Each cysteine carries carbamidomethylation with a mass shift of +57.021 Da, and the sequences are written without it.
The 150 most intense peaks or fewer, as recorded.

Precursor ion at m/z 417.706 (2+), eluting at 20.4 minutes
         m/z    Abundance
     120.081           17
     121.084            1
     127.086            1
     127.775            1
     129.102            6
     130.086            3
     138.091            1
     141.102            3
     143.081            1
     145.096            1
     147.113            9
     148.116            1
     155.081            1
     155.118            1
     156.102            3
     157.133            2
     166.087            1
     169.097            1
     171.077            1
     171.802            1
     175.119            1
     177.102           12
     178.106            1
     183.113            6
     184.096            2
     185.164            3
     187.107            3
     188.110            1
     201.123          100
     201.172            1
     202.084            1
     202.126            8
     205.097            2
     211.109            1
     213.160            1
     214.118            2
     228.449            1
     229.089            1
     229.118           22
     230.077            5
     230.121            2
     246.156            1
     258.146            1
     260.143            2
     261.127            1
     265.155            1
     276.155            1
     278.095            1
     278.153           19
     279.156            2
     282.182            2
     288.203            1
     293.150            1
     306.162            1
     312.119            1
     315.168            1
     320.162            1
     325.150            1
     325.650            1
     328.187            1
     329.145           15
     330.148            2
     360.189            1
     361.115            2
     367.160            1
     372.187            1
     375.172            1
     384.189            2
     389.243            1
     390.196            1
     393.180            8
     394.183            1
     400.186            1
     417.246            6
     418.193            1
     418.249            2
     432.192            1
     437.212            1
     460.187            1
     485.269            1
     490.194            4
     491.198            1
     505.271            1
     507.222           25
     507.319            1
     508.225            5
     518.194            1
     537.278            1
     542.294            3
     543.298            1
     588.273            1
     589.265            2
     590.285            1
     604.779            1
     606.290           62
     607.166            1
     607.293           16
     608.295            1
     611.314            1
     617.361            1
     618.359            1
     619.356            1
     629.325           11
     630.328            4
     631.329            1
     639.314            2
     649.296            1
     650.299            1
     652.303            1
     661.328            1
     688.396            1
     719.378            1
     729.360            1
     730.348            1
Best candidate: DLVNDMK
Confidence in the match: firm
Modified residues: none | Share of listed intensity explained: 72% | Bond coverage: 6 of 6 | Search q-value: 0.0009 | From protein: Annexin A5 (Anxa5, P14668) | Protein positions: 62-68 | Protein's organism: Rattus norvegicus | Measured neutral mass: 833.397 Da
Marked peaks:
- a2, 201.123
- y5, 606.290
- y4, 507.222
- b2, 229.118
- y2, 278.153
- y5 13C, 607.293
- int(VND), 329.145
- y1, 147.113
- a2 13C, 202.126
- y3, 393.180
- y1-18, 129.102
- y4 13C, 508.225
- int(ND), 230.077
- y4-17, 490.194
- y1-17, 130.086
- int(LV-28), 185.164
- y5-17, 589.265
- int(NDM), 361.115
- b2 13C, 230.121
- int(VND) 13C, 330.148
- y2 13C, 279.156
- int(VN), 214.118
- y2-18, 260.143
- int(VNDM), 460.187
- y5 13C2, 608.295
- y6, 719.378
- y3 13C, 394.183
- int(LV), 213.160
- b3, 328.187
- y4-17 13C, 491.198
- int(ND-28), 202.084
- y6^2+, 360.189
- y3-18, 375.172
- b2-18, 211.109
- y2-17, 261.127
- y1 13C, 148.116

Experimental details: The material is from Rattus norvegicus. Protease for the digest: trypsin. Spectra were acquired by HCD fragmentation; the instrument was Orbitrap Fusion.